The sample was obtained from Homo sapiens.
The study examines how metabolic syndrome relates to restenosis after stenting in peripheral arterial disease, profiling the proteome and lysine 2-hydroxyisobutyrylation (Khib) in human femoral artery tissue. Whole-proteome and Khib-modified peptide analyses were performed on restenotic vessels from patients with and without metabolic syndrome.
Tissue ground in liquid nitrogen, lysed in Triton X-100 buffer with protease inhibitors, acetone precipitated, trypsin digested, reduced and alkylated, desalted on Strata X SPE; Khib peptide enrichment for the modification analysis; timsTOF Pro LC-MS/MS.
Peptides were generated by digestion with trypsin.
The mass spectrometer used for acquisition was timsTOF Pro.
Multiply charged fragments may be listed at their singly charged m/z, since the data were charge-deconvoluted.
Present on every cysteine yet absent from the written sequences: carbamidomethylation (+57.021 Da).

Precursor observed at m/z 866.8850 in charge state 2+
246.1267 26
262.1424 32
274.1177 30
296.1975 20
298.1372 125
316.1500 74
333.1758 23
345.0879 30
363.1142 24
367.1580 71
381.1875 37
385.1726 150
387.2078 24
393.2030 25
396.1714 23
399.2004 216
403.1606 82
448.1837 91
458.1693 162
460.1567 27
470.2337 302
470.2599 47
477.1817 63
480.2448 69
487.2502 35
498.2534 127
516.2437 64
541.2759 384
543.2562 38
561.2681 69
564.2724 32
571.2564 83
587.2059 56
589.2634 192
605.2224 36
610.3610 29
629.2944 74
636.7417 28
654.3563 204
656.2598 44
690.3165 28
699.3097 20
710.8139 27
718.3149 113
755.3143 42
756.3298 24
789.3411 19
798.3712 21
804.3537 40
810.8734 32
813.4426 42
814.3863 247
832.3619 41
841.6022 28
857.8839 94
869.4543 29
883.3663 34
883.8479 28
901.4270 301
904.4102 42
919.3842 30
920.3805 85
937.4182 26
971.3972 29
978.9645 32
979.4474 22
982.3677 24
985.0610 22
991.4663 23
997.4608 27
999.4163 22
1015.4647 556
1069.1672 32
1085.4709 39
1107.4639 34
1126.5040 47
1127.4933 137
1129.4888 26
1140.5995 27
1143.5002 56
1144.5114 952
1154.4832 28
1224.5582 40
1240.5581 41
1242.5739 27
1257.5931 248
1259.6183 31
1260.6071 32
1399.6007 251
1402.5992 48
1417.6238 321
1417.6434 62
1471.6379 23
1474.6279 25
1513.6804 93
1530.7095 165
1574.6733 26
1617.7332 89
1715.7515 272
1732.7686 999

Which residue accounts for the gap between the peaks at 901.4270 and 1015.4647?
The spacing of 114.0377 matches asparagine (N), whose residue mass is 114.0429.

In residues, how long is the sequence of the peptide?
Length: 15 residues.

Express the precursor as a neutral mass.
That works out to 1731.755 Da: (m/z − 1.00728) × 2.

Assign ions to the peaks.
y2 +DK (262.14) | y3 +H (399.20) | y4 +A (470.23) | y5 +A (541.28) | y6 +I (654.36) | y7 +C (814.39) | y8 +S (901.43) | y9 +N (1015.46) | y10 +E (1144.51) | y11 +I (1257.59) | y11(2+) (629.29) | y12 +C (1417.62) | y13 +L (1530.71) | y14 +S (1617.73) | b3 +N[+0.9840]SL (316.15) | b5 +CI (589.26) | b6 +E (718.31) | b7 +N (832.36) | b8 +S (919.38) | b13 (1471.64) | y3-18 (381.19) | y9-18 (997.46) | y10-18 (1126.50) | y10-17 (1127.49) | y11-17 (1240.56) | y12-18 (1399.60) | y13-17 (1513.68) | b3-18 (298.14) | b4-18 (458.17) | b5-18 (571.26) | a5 (561.27) | a6 (690.32) | a7 (804.35) | parent-18(2+) (857.88) | parent (1732.77) | internal-LCI (387.21)

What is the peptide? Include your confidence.
* N[+0.9840]SLCIENSCIAAHDK | 99%

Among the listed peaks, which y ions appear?
y2, y3, y4, y5, y6, y7, y8, y9, y10, y11, y12, y13 and y14.

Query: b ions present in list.
b3, b5, b6, b7, b8 and b13.

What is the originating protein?
Transforming growth factor-beta-induced protein ig-h3 (TGFBI, Q15582), residues 470 to 484.

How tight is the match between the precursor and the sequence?
From the calculated m/z, 866.8851, an error of -0.1 ppm follows.